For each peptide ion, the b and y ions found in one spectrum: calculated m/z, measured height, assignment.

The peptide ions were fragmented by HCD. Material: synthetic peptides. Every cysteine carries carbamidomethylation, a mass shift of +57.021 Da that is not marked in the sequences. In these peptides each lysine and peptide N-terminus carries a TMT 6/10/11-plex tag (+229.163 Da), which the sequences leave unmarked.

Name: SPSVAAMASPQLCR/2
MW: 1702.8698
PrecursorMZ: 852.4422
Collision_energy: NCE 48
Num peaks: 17
175.119 75 y1
317.202 100 b1
335.150 15 y2
414.255 4 b2
448.234 11 y3
501.287 51 b3
576.292 3 y4
600.355 55 b4
671.393 62 b5
673.345 18 y5
742.430 62 b6
760.377 5 y6
831.414 8 y7
873.470 14 b7
944.507 5 b8
1033.492 5 y9
1104.529 4 y10

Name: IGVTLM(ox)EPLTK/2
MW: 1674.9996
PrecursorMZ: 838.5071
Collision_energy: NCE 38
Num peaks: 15
343.254 55 b1
376.276 56 y1
400.276 53 b2
477.323 38 y2
499.344 53 b3
590.407 5 y3
600.392 45 b4
687.460 100 y4
713.476 27 b5
816.503 16 y5
860.511 4 b6
963.538 2 y6
989.554 5 b7
1177.670 2 y8
1333.760 1 y10

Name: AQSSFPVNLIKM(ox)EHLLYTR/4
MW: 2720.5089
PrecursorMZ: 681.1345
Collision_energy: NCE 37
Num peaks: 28
175.119 14 y1
276.167 3 y2
301.207 8 b1
311.171 22 y7+++
401.732 5 y6++
429.266 13 b2
439.230 8 y3
516.298 19 b3
516.964 3 y10+++
552.314 17 y4
554.659 3 y11+++
592.673 4 y12+++
603.330 86 b4
658.047 12 y14+++
665.398 27 y5
718.400 13 y9++
750.398 100 b5
774.942 9 y10++
802.457 14 y6
822.498 3 b11++
831.484 6 y11++
888.506 22 y12++
931.500 6 y7
938.040 5 y13++
946.520 9 b7
960.537 9 b13++
986.566 13 y14++
1060.562 6 b8

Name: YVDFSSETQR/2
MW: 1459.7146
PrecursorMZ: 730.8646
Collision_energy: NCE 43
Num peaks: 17
175.119 79 y1
303.178 17 y2
393.234 74 b1
404.225 32 y3
492.302 30 b2
533.268 6 y4
607.329 100 b3
620.300 7 y5
707.332 6 y6
754.397 25 b4
841.429 19 b5
854.400 87 y7
928.461 12 b6
969.427 11 y8
1057.504 8 b7
1068.496 8 y9
1286.610 10 b9

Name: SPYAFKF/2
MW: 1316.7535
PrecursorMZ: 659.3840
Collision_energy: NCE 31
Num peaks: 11
166.086 7 y1
317.202 52 b1
501.287 6 y6++
523.344 14 y2
576.845 31 b6++
648.355 12 b4
670.413 18 y3
741.450 14 y4
795.424 9 b5
904.513 9 y5
1001.566 100 y6